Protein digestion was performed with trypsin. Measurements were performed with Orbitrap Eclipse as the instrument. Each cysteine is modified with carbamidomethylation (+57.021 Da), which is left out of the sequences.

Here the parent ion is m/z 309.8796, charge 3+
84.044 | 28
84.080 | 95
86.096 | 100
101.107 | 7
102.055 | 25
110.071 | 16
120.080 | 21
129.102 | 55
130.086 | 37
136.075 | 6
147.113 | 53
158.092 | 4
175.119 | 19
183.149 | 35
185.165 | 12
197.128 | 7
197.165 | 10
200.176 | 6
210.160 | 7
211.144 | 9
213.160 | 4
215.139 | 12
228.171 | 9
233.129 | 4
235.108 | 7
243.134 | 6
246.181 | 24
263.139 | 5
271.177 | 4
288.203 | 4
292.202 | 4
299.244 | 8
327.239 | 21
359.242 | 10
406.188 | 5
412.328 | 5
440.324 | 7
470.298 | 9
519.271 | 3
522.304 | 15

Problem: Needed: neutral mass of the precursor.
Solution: The value is 926.617 Da, the product of (m/z − 1.00728) and 3.

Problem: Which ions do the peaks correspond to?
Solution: {"y1 +K": 147.113, "y2 +V": 246.181, "b2 +KV": 228.171, "b3 +V": 327.239, "b4 +L": 440.324, "y1-H2O": 129.102, "y1-NH3": 130.086, "y4-H2O": 470.298, "b2-H2O": 210.160, "b2-NH3": 211.144, "a1": 101.107, "a2": 200.176, "a3": 299.244, "a4": 412.328, "int(VL-CO)": 185.165, "int(VL)": 213.160, "int(LE-CO)": 215.139, "int(LE)": 243.134, "E-H2O immonium": 84.044, "K-NH3 immonium": 84.080, "L/I immonium": 86.096, "E immonium": 102.055}

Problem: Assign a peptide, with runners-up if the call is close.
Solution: KVVLEIVK
Reliability: near certain, 99%
Runners-up: -